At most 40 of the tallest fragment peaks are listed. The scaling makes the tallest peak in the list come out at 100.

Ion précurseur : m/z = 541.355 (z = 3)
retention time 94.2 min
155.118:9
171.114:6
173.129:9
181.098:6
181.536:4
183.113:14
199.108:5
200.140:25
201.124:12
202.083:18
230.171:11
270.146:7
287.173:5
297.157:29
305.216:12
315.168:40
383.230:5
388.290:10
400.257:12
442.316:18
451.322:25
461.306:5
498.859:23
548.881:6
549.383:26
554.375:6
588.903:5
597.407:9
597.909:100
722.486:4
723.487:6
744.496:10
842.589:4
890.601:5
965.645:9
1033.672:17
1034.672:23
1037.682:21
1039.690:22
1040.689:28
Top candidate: ISNIPTIK[+304.2071]K[+304.2071]
Probability correct: 99%
Intensity explained: 59%
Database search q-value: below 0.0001
Labelled peaks: {"int PT-CO": 171.114, "a2": 173.129, "int PT-H2O": 181.098, "b2-H2O": 183.113, "int PT": 199.108, "b2": 201.124, "int SN": 202.083, "a3": 287.173, "b3-H2O": 297.157, "tag ion": 305.216, "b3": 315.168, "y2++": 442.316, "y1": 451.322, "y3++": 498.859, "y4++": 549.383, "y5-H2O++": 588.903, "y5++": 597.909, "int PTIK[+304.2071]": 744.496}

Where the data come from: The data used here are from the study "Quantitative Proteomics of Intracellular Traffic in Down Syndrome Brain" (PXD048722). Source organism: Mus musculus. Recorded for this sample: strain: Ts65Dn x B6C3F1 offspring; material: cerebral cortex synaptic fraction; extract: Triton-insoluble synaptic fraction. Proteins were digested with trypsin. Run on Orbitrap Fusion.